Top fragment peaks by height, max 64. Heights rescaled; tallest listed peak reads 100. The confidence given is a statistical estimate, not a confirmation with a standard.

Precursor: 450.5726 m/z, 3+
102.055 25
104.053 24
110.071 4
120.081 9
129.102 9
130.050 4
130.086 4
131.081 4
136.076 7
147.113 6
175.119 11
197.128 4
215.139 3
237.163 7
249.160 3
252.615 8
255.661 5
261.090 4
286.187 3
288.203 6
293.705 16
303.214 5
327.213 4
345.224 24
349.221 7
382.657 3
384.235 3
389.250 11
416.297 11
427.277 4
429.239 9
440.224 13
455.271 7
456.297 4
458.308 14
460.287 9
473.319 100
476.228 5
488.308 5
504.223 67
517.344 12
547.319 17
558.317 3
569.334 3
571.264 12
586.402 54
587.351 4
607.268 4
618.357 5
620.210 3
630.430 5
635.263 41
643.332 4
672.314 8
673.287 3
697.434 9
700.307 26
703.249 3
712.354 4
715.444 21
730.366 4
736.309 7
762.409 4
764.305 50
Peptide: M[+15.9949]RAEMELGLRK
Probability correct: 99%
Chemical formula: C55H100N18O17S2 | Calculated mass: 1348.6955 Da | Explained intensity: 72% | Bond coverage: 7 of 10 | Source protein: Hexokinase-1 (HK1, P19367) | Protein positions: 491-501 | Taxon: Homo sapiens | Precursor neutral mass: 1348.696 Da | Stretches of unproven order: M1-E4
Fragment matches:
102.055 25 immonium E
104.053 24 immonium M
110.071 4 ?
120.081 9 ?
129.102 9 y1-H2O
130.050 4 ?
130.086 4 y1-NH3
131.081 4 ?
136.076 7 ?
147.113 6 y1
175.119 11 ?
197.128 4 ?
215.139 3 ?
237.163 7 y4++
249.160 3 ?
252.615 8 b4++
255.661 5 ?
261.090 4 internal EM
286.187 3 y2-NH3
288.203 6 ?
293.705 16 y5++
303.214 5 y2
327.213 4 internal GLR
345.224 24 ?
349.221 7 y6-H2O++
382.657 3 b6++
384.235 3 ?
389.250 11 ?
416.297 11 y3
427.277 4 ?
429.239 9 parent-CH4SO+++
440.224 13 b4-CH4SO
455.271 7 ?
456.297 4 y4-NH3
458.308 14 ?
460.287 9 ?
473.319 100 y4
476.228 5 a4
488.308 5 ?
504.223 67 b4
517.344 12 ?
547.319 17 ?
558.317 3 ?
569.334 3 ?
571.264 12 b5-CH4SO
586.402 54 y5
587.351 4 ?
607.268 4 a5
618.357 5 ?
620.210 3 ?
630.430 5 ?
635.263 41 b5
643.332 4 ?
672.314 8 ?
673.287 3 ?
697.434 9 y6-H2O
700.307 26 b6-CH4SO
703.249 3 ?
712.354 4 ?
715.444 21 y6
730.366 4 ?
736.309 7 a6
762.409 4 ?
764.305 50 b6

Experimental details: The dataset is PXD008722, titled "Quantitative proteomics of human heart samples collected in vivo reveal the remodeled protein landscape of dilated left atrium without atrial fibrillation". The analysed material came from Homo sapiens. The sample: material: right atrium biopsy; clinical group: mitral valve regurgitation; fraction: 7. The protease used was trypsin. Peptides were fragmented with HCD and the spectra were recorded on Q Exactive.